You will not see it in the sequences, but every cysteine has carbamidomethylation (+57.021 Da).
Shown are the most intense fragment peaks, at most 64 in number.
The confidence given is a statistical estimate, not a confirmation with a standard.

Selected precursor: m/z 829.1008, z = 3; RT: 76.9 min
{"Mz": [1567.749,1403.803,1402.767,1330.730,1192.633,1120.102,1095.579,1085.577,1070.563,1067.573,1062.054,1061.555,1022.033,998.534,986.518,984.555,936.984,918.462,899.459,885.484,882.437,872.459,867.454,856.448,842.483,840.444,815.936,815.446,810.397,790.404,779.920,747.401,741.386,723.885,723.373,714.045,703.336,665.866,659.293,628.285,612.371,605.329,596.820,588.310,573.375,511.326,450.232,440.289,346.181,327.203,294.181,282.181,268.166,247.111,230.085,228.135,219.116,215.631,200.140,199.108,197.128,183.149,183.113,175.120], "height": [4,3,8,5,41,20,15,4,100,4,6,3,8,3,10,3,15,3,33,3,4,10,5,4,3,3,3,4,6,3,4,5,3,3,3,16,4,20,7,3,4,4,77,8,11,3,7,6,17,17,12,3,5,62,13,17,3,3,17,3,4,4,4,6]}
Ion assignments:
175.120  y1 +R
573.375  y5
842.483  y8 +PGD
1330.730  y13
665.866  y13²⁺
723.373  y14²⁺ +D
779.920  y15²⁺ +I
815.446  y16²⁺ +A
872.459  y17²⁺ +N
936.984  y18²⁺ +E
986.518  y19²⁺ +V
1022.033  y20²⁺ +A
1070.563  y21²⁺ +P
714.045  y21³⁺
1120.102  y22²⁺ +V
247.111  b2 +VM(ox)
346.181  b3 +V
899.459  b18²⁺
1061.555  y21-H2O²⁺
1062.054  y21-NH3²⁺
183.113  b2-CH4SO
282.181  b3-CH4SO
219.116  a2
197.128  internal VP
268.166  internal VPA
Proposed peptides:
1. VM(ox)VPAVENAIDGGAFRPGDVLVSR (99%)
PTMs: oxidation on M2
Formula: C108H177N31O34S
Precursor error: +0.4 ppm
Matched intensity: 52%
Backbone bonds with an ion: 14 of 23
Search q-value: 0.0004
Protein: Leucyl aminopeptidase (Esi_0331_0019, D7FXS8)
Location: 336-359
Taxon: Ectocarpus siliculosus
Likely interfering peptide: NIVIATGSEVTPLPPVPVDNAQQK, 3+, precursor 829.79. Ions: b2 228.135, b3 327.203, b4 440.289, b5 511.326, y5 588.310, b6 612.371, y6 703.336, y9 998.534, y10 1095.579, y11 1192.633, y13 1402.767

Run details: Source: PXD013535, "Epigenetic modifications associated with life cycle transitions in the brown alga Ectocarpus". Sample species: Ectocarpus siliculosus. The sample: strain: Ec32; material: histones from isolated nuclei; extract: acid-extracted histones, SDS-PAGE gel band, protease digest. Proteolysis was carried out with trypsin. These are HCD spectra acquired on Q Exactive HF-X.